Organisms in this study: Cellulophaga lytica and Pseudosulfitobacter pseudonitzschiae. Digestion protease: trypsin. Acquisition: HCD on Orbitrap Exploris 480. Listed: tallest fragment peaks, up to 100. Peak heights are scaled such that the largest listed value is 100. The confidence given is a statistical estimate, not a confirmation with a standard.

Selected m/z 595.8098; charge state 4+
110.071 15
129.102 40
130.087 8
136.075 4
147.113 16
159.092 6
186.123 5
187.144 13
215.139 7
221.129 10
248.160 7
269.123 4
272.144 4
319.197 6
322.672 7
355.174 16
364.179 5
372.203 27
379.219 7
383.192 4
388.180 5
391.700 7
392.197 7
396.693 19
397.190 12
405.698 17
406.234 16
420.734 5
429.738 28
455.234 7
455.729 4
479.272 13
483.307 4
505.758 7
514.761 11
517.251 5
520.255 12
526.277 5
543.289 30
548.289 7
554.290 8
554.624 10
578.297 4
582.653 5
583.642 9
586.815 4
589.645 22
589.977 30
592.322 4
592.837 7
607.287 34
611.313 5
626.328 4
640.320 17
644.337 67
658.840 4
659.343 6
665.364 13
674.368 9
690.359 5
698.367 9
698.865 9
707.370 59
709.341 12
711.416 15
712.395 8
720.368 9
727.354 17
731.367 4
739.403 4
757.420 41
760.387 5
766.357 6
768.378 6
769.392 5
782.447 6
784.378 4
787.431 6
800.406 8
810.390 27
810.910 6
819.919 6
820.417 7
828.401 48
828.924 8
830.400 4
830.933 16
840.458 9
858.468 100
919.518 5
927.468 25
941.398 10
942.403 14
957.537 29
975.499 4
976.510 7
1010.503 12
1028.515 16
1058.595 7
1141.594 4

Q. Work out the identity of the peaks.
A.
147.113: y1
520.255: y5
607.287: y6
720.368: y7
517.251: y10^2
731.367: y13^2
483.307: b4
711.416: b6
782.447: b7
919.518: b8
592.837: b10^2
674.368: b11^2
830.933: b14^2
554.290: b14^3
129.102: y1-18
130.087: y1-17
665.364: b11-18^2
110.071: imm(H)
136.075: imm(Y)
554.624: b14^3 iso1

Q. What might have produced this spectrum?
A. RVNLIDAHHKYPSEISGGMQK [99%]
Probably co-isolated: KGWPGNSTVTLTHSATK (3+), giving b2 186.123, y2 248.160, y3 319.197, b3 372.203, b5 526.277, y5 543.289, b6 640.320, y6 644.337, b7 727.354, y7 757.420, b8 828.401, y8 858.468, b9 927.468, y9 957.537, b10 1028.515, b11 1141.594